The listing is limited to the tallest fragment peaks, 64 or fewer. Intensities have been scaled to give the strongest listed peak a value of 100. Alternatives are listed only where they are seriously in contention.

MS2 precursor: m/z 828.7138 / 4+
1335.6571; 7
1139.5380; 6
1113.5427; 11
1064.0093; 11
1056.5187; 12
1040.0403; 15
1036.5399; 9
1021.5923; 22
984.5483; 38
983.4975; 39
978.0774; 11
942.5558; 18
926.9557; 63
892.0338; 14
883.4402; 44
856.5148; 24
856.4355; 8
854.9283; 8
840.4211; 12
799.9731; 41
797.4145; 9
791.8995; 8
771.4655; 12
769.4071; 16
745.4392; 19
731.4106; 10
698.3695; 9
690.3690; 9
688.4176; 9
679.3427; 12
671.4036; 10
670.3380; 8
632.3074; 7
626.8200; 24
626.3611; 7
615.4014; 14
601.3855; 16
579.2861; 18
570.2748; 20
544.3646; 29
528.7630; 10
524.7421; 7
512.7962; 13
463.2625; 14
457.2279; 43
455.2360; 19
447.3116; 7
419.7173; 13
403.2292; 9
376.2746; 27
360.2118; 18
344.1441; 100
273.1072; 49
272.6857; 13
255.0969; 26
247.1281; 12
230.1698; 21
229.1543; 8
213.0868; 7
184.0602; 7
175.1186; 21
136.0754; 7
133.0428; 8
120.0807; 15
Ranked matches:
1. (+229.16)-FSAYASAETLSATALGSLK(+229.16)PGSIVNLER [secure, 99%]
Mods: a TMT 6/10/11-plex tag on the N-terminus and a TMT 6/10/11-plex tag on K19 | Calculated mass: 3310.8179 Da | Mass error: +2.5 ppm | Intensity explained: 27% | Order not fixed by the main ion series: F1-Y4, A7-E8, T9-L10, S17-L18, P20-E27
Peak labels: 120.0807 immonium F | 136.0754 immonium Y | 175.1186 y1 | 230.1698 tag ion | 615.4014 internal-GSLK(+229.16) | 671.4036 y10 2+ | 698.3695 b4 | 769.4071 b5 | 771.4655 y12 2+ | 799.9731 y13 2+ | 856.4355 b6 | 856.5148 y14 2+ | 892.0338 y15 2+ | 942.5558 y16 2+ | 978.0774 y17 2+ | 984.5483 y9 | 1021.5923 y18 2+ | 1056.5187 b8

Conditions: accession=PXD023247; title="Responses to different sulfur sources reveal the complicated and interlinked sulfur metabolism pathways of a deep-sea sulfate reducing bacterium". In terms of species, the sample is from Oceanidesulfovibrio marinus. Sample conditions: run type: fraction series; strain: CS1; material: cells. Proteolysis: trypsin. Fragmentation by HCD; spectra measured on Q Exactive Plus.